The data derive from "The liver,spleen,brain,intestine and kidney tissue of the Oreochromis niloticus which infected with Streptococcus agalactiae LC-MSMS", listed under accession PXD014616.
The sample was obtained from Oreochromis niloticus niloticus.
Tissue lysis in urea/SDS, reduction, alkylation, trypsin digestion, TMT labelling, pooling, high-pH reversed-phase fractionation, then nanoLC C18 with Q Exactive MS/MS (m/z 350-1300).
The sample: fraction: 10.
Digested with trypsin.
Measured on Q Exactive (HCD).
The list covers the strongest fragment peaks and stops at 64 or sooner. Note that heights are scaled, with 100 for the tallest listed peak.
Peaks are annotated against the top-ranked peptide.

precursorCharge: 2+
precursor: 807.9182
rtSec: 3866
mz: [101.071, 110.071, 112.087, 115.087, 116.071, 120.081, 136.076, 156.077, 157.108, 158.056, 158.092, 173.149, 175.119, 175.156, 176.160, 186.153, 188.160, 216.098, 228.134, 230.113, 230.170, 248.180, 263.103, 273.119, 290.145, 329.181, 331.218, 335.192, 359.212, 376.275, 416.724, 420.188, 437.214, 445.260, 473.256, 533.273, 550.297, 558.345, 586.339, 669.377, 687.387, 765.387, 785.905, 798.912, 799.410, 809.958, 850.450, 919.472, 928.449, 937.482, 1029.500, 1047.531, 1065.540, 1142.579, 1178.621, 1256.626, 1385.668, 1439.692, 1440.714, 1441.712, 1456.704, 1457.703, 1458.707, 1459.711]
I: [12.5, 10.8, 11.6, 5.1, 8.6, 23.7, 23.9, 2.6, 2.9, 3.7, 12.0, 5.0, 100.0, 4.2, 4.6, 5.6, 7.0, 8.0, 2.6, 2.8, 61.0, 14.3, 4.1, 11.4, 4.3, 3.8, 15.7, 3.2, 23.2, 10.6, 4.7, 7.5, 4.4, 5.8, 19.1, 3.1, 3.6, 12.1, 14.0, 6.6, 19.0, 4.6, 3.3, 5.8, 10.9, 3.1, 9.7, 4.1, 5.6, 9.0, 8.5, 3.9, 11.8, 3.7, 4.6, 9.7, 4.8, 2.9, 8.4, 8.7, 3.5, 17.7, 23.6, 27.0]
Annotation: 175.119 = y1, 230.170 = tag ion, 136.076 = Y immonium, 120.081 = F immonium, 359.212 = b1, 473.256 = b2, 687.387 = b4, 331.218 = a1, 586.339 = b3, 101.071 = Q immonium, 558.345 = a3, 158.092 = y1-NH3, 1065.540 = b7, 112.087 = R-NH3 immonium, 273.119 = y2-NH3, 799.410 = p-NH3²⁺, 1256.626 = y10, 850.450 = b5, 937.482 = b6, 1441.712 = b10+i, 1029.500 = y8, 1440.714 = b10, 216.098 = internal-SQ, 420.188 = y3-NH3, 669.377 = b4-H2O, 445.260 = a2, 798.912 = p-H2O²⁺, 928.449 = y7, 1178.621 = b8, 765.387 = y6, 437.214 = y3, 290.145 = y2, 263.103 = internal-FD, 919.472 = b6-H2O, 1047.531 = b7-H2O, 329.181 = internal-NLT, 1142.579 = y9, 550.297 = y4, 533.273 = y4-NH3, 157.108 = y1-H2O, 228.134 = internal-NL
Plausible peptides:
  (tmt)-ENLTYSQLFDR, probability 0.99
Molecular formula: C69[13C]4H112N17[15N]O23
Monoisotopic mass: 1613.8252 Da
Bonds covered: 10 of 10
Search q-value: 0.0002
From protein: Plectin b (plecb, A0A669E617)
Protein's organism: Oreochromis niloticus
Neutral mass: 1613.822 Da
Stretches of unproven order: none